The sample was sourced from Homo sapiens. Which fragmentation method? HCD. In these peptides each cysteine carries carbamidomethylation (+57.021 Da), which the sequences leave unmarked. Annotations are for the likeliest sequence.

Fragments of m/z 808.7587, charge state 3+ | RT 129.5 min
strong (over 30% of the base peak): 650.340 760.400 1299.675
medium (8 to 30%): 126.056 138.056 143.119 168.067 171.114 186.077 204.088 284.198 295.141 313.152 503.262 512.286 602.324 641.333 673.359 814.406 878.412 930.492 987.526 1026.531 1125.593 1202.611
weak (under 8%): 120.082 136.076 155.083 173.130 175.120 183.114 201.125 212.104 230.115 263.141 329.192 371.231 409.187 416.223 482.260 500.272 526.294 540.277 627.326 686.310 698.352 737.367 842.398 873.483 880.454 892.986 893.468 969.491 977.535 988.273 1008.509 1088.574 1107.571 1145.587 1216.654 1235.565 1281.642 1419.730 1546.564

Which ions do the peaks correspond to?
- 175.120: y1 +R
- 329.192: y3 +GP
- 416.223: y4 +S
- 503.262: y5 +S
- 602.324: y6 +V
- 673.359: y7 +A
- 760.400: y8 +S
- 873.483: y9 +L
- 930.492: y10 +G
- 987.526: y11 +G
- 1088.574: y12 +T
- 1145.587: y13 +G
- 1202.611: y14 +G
- 1299.675: y15 +P
- 650.340: y15 2+
- 171.114: b2 +AV
- 284.198: b3 +L
- 371.231: b4 +S
- 969.491: b12
- 1026.531: b13 +G
- 1125.593: b14 +V
- 1281.642: y15-H2O
- 641.333: y15-H2O 2+
- 880.454: b11-H2O
- 1008.509: b13-H2O
- 1107.571: b14-H2O
- 1419.730: b18-H2O
- 143.119: a2
- 155.083: int. GP
- 173.130: int. LS-CO
- 183.114: int. LS-H2O
- 201.125: int. LS
- 212.104: int. PGG
- 230.115: int. SAA
- 313.152: int. GPSA

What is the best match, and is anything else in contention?
AVLSGPSAGSAAGVPGGTGGLSAVSSGPR 99%

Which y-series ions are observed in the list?
y1, y3, y4, y5, y6, y7, y8, y9, y10, y11, y12, y13, y14 and y15.